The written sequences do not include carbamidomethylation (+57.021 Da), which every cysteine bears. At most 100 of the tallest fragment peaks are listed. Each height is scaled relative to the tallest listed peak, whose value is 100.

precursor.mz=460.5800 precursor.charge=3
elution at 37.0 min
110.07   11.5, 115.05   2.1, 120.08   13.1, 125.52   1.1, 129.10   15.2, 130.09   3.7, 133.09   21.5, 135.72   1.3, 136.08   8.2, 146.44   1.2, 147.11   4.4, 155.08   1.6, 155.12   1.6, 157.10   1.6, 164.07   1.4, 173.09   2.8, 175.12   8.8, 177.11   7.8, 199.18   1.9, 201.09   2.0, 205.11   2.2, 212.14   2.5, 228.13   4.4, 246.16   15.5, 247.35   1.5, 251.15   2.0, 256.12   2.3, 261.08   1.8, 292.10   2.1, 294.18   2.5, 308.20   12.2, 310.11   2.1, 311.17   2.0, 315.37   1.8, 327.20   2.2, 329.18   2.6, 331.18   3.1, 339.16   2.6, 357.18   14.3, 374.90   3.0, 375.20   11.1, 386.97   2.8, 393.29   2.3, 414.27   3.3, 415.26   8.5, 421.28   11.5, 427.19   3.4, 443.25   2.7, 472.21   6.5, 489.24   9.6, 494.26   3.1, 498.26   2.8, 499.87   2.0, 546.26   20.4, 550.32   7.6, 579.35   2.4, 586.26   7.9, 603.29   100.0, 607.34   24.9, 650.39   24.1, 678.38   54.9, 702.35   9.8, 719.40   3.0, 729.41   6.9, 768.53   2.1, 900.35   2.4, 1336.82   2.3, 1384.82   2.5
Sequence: PPILEGAVGGNEAR
Confidence: 99%
Could also be: n/a
Modifications: none | Elemental formula: C59H98N18O20 | Monoisotopic mass: 1378.7205 Da | Precursor mass error: -1.7 ppm | Matched intensity: 69% | Bond coverage: 11 of 13 | Organism: Homo sapiens | Measured neutral mass: 1378.718 Da | Order taken from the database: P1-I3
Assignments: int(GG) = 115.05 | int(VG-CO) = 129.10 | int(VG) = 157.10 | int(EA-CO) = 173.09 | y1 = 175.12 | int(EA) = 201.09 | int(GAV) = 228.13 | y2 = 246.16 | b3 = 308.20 | int(EGAV) = 357.18 | y3 = 375.20 | a4 = 393.29 | b4 = 421.28 | y4-NH3 = 472.21 | y4 = 489.24 | y5 = 546.26 | b5 = 550.32 | a6 = 579.35 | y6-NH3 = 586.26 | y6 = 603.29 | b6 = 607.34 | a7 = 650.39 | b7 = 678.38 | y7 = 702.35

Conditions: The sample was sourced from Homo sapiens. Precursors were fragmented using HCD.